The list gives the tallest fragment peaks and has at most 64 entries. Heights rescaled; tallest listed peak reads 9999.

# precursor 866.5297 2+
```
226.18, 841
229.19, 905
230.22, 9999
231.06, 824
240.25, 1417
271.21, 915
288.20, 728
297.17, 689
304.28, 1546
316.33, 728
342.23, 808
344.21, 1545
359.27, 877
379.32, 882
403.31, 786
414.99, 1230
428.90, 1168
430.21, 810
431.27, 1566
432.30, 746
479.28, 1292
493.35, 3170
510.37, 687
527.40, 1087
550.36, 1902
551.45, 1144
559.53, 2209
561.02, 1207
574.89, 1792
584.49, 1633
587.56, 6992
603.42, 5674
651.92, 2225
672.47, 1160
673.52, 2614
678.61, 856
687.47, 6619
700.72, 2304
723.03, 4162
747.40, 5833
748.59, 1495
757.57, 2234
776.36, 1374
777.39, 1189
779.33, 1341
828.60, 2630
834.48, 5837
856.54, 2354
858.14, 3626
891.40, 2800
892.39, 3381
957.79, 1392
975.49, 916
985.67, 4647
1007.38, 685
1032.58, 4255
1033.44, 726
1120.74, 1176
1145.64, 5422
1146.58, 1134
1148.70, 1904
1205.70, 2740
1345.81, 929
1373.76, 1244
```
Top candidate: [TMT6plex]-K[TMT6plex]LGVEYGPAAIR (confidence 99%)
Formula: C74[13C]8H136N18[15N]2O20; Bonds covered: 10 of 11; Source protein: Arginase-2, mitochondrial (Arg2, O08691); Protein positions: 39-50; Taxon: Mus musculus; Measured neutral mass: 1731.045 Da; Order taken from the database: I11-R12
Fragment matches:
```
226.18, 841 = unknown
229.19, 905 = unknown
230.22, 9999 = unknown
231.06, 824 = unknown
240.25, 1417 = unknown
271.21, 915 = y2-NH3
288.20, 728 = y2
297.17, 689 = unknown
304.28, 1546 = unknown
316.33, 728 = unknown
342.23, 808 = y3-NH3
344.21, 1545 = unknown
359.27, 877 = y3
379.32, 882 = unknown
403.31, 786 = unknown
414.99, 1230 = unknown
428.90, 1168 = unknown
430.21, 810 = y4
431.27, 1566 = unknown
432.30, 746 = unknown
479.28, 1292 = unknown
493.35, 3170 = unknown
510.37, 687 = y5-NH3
527.40, 1087 = y5
550.36, 1902 = unknown
551.45, 1144 = unknown
559.53, 2209 = a1
561.02, 1207 = unknown
574.89, 1792 = b6++
584.49, 1633 = y6
587.56, 6992 = b1
603.42, 5674 = b7++
651.92, 2225 = b8++
672.47, 1160 = a2
673.52, 2614 = unknown
678.61, 856 = unknown
687.47, 6619 = b9++
700.72, 2304 = unknown
723.03, 4162 = b10++
747.40, 5833 = y7
748.59, 1495 = y7 isotope
757.57, 2234 = b3
776.36, 1374 = unknown
777.39, 1189 = unknown
779.33, 1341 = unknown
828.60, 2630 = a4
834.48, 5837 = unknown
856.54, 2354 = b4
858.14, 3626 = unknown
891.40, 2800 = unknown
892.39, 3381 = unknown
957.79, 1392 = unknown
975.49, 916 = y9
985.67, 4647 = b5
1007.38, 685 = unknown
1032.58, 4255 = y10
1033.44, 726 = y10 isotope
1120.74, 1176 = a6
1145.64, 5422 = y11
1146.58, 1134 = y11 isotope
1148.70, 1904 = b6
1205.70, 2740 = b7
1345.81, 929 = a9
1373.76, 1244 = b9
```

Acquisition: The biological source of the sample is Mus musculus. Mice were treated with chemotherapy (doxorubicin, cyclophosphamide and paclitaxel) to relate intestinal inflammation, gut microbiome changes and cognitive changes. Proteins were quantified in one TMT multiplex combining treated and control samples, split into basic-pH super-fractions. The proteins were cleaved with trypsin. The instrument used was Orbitrap Eclipse. Fragments were measured at unit resolution, so match them within 0.5 m/z.